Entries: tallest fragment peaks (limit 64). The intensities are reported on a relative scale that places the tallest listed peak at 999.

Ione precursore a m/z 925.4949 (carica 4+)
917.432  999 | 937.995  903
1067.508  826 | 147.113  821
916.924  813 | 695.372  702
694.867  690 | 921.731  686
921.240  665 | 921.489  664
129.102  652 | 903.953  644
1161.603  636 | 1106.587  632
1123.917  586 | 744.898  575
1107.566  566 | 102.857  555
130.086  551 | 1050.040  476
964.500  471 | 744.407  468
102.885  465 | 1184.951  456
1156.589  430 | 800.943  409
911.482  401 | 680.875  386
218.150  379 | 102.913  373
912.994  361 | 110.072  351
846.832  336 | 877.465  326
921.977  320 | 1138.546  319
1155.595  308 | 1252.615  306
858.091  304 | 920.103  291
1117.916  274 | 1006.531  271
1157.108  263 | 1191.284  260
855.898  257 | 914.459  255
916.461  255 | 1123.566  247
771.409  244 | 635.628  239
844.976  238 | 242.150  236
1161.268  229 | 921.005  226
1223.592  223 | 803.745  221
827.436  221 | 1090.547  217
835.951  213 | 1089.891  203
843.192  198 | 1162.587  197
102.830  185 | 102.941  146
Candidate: RLLEQGITGPEGHVLSHPEEVEAEAVYRAVTIAK (prob. 90%)
Formula: C163H264N46O52
Calculated monoisotopic mass: 3697.9428 Da
Intensity explained: 43%
Bonds covered: 10 of 33
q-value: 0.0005
Protein: Dihydropyrimidinase-related protein 4 (Dpysl4, O35098)
Position in protein: 211-244
Order not fixed by the main ion series: R1-H13, P18-E20, V21-V30
Marked peaks: 937.995 y17++; 147.113 y1+; 695.372 b13++ isotope; 694.867 b13++; 921.240 prec-NH3++++; 921.489 prec-NH3++++ isotope; 129.102 y1-H2O+; 1161.603 b32+++ isotope; 1106.587 y20++; 130.086 y1-NH3+; 1050.040 y19++; 744.407 b14++; 1184.951 b33+++; 800.943 b15++; 218.150 y2+; 912.994 b17++; 110.072 immonium H; 1006.531 y18++; 1123.566 b31+++; 1161.268 b32+++; 921.005 prec-H2O++++; 1090.547 b20++; 835.951 b16-NH3++; 1089.891 b30+++

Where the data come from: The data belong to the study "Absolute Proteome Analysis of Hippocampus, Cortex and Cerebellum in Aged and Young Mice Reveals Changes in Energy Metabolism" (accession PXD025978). Sample: Mus musculus. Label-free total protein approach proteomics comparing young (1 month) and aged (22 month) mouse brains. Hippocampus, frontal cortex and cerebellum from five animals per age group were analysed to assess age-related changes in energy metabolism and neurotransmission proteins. Recorded for this sample: strain: C57BL/10J; extract: SDS lysate, MED FASP LysC and trypsin digest. The peptides result from digestion with trypsin. Instrument and fragmentation method: Q Exactive HF, HCD.